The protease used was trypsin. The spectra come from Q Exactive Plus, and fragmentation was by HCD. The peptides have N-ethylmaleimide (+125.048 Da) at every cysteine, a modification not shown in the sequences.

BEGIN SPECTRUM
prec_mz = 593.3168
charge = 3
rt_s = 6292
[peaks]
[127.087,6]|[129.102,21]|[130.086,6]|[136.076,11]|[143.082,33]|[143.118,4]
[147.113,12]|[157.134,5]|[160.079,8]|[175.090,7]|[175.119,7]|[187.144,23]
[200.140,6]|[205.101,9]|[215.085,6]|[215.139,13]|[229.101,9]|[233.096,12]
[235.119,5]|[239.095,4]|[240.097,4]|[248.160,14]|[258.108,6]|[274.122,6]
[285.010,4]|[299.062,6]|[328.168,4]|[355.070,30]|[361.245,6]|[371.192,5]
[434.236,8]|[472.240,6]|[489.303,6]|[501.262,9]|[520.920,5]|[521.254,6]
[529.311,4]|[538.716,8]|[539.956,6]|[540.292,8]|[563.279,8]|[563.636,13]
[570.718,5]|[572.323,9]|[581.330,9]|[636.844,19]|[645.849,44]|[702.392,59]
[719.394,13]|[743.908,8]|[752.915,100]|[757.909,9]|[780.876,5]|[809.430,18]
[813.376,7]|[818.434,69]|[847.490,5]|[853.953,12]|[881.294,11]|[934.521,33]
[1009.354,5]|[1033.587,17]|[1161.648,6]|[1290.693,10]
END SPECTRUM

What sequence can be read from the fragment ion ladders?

The precursor m/z of 593.3168 at charge 3+ translates to a neutral mass of 1776.929 Da.

The y series is read from the C-terminus and starts from water plus a proton (19.018):
y1 147.113: +128.095 = K
y2 248.160: +101.047 = T
y3 361.245: +113.085 = L/I
y4 489.303: +128.058 = Q
y6 719.394: +230.091 = a mass that would fit E + T, or M + V
y7 847.490: +128.096 = K
y8 934.521: +87.031 = S
y9 1033.587: +99.066 = V
y10 1161.648: +128.061 = Q
y11 1290.693: +129.045 = E
Difference between MH+ and the last y ion: 487.24 = unidentified residues

b ions read from the N-terminal end; the starting point is a proton (1.007):
b2 143.082: +142.075 = a gap consistent with A + A
b3 274.122: +131.040 = M

The complement of y 1290.693 lies 214.13 from b 274.122: a mass that would fit L/I + T

These singly charged ions give only part of the sequence: [gap 142.075]M[gap 214.13]EQVSK[gap 230.091]QLTK. Leu and Ile weigh the same, so both are written L.

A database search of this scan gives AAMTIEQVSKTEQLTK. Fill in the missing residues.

142.075: AA, 142.074 by calculation
214.13: TI, 214.132 by calculation
230.091: TE, 230.090 by calculation
The whole peptide comes to 1776.929 Da, against 1776.929 measured.

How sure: almost certain, 99%
Assignments: 752.915: y13++ | 818.434: y14++ | 702.392: y12++ | 645.849: y11++ | 143.082: b2+ | 934.521: y8+ | 187.144: int. TI-CO | 129.102: y1-H2O+ | 636.844: y11-H2O++ | 809.430: y14-H2O++ | 1033.587: y9+ | 248.160: y2+ | 719.394: y6+ | 215.139: int. TI | 147.113: y1+ | 233.096: int. MT | 853.953: y15++ | 1290.693: y11+ | 205.101: int. MT-CO | 572.323: y10-H2O++ | 581.330: y10++ | 743.908: y13-H2O++ | 215.085: int. MT-H2O | 130.086: y1-NH3+ | 489.303: y4+ | 472.240: int. TIEQ | 1161.648: y10+ | 258.108: int. EQ | 274.122: b3+ | 361.245: y3+ | 371.192: int. IEQ | 847.490: y7+ | 240.097: int. EQ-H2O